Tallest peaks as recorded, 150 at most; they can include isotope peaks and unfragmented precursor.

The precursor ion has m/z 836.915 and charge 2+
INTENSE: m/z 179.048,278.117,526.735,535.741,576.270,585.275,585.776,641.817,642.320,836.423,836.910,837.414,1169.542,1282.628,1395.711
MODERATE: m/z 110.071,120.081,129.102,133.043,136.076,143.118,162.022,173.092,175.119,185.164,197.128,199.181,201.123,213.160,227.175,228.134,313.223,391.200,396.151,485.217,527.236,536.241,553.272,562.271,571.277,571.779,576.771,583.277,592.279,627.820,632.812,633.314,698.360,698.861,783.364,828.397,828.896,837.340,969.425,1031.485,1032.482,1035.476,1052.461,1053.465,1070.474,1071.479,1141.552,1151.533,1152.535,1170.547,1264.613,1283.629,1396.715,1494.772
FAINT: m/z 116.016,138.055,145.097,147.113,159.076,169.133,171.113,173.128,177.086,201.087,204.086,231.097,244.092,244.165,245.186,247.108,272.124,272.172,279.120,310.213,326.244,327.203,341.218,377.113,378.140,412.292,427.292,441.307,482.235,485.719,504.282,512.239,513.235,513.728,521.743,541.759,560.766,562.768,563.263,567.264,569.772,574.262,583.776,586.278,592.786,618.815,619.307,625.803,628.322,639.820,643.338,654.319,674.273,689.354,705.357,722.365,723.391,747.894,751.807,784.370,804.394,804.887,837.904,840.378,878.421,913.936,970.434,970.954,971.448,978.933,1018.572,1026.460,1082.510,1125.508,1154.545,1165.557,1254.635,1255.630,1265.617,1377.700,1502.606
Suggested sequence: KSEHATEGETVILVC(cam)
Assignment confidence: very high, 99%
Modified residues: carbamidomethylation on C15; Monoisotopic mass: 1671.8138 Da; Backbone bonds with an ion: 11 of 14; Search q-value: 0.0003; Protein match: Basigin (BSG, A0AAA9SSZ2); Location: 161-175; Measured neutral mass: 1671.815 Da; Peptide ends: one end was not made by the enzyme; Order not fixed by the main ion series: K1-H4
Labelled peaks:
179.048  y1
585.275  b11^2
576.270  b11-H2O^2
837.414  parent^2 iso1
641.817  b12^2
836.910  parent^2
1169.542  b11
535.741  b10^2
278.117  y2
1282.628  b12
526.735  b10-H2O^2
585.776  b11^2 iso1
1395.711  b13
642.320  b12^2 iso1
1070.474  b10
1170.547  b11 iso1
576.771  b11-H2O^2 iso1
1283.629  b12 iso1
698.360  b13^2
1151.533  b11-H2O
536.241  b10^2 iso1
1052.461  b10-H2O
969.425  b9
828.397  parent-NH3^2
527.236  b10-H2O^2 iso1
632.812  b12-H2O^2
1396.715  b13 iso1
110.071  imm H
185.164  internal-VI-CO
391.200  y3
213.160  internal-VI
133.043  imm C(cam)
783.364  b7
698.861  b13^2 iso1
227.175  internal-IL
1152.535  b11-H2O iso1
553.272  b5
1071.479  b10 iso1
633.314  b12-H2O^2 iso1
828.896  parent-NH3^2 iso1
1264.613  b12-H2O
1141.552  a11
485.217  b9^2
1494.772  b14
173.092  internal-AT
201.123  internal-TV
1053.465  b10-H2O iso1
199.181  internal-IL-CO
654.319  b6
1254.635  a12
689.354  b13-H2O^2
482.235  b4
970.434  b9 iso1
1377.700  b13-H2O
1265.617  b12-H2O iso1
326.244  internal-VIL
173.128  internal-TV-CO
279.120  y2 iso1
840.378  b8
784.370  b7 iso1
504.282  y4
1255.630  a12 iso1
231.097  internal-TE
586.278  b11^2 iso2
747.894  b14^2
145.097  internal-AT-CO
427.292  internal-TVIL
485.719  b9^2 iso1

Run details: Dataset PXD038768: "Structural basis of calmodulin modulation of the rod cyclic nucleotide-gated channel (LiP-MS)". Sample origin: Bos taurus. Sample details: material: rod outer segment membranes. The enzyme used for digestion was trypsin. Instrument and fragmentation method: Orbitrap Exploris 480, HCD.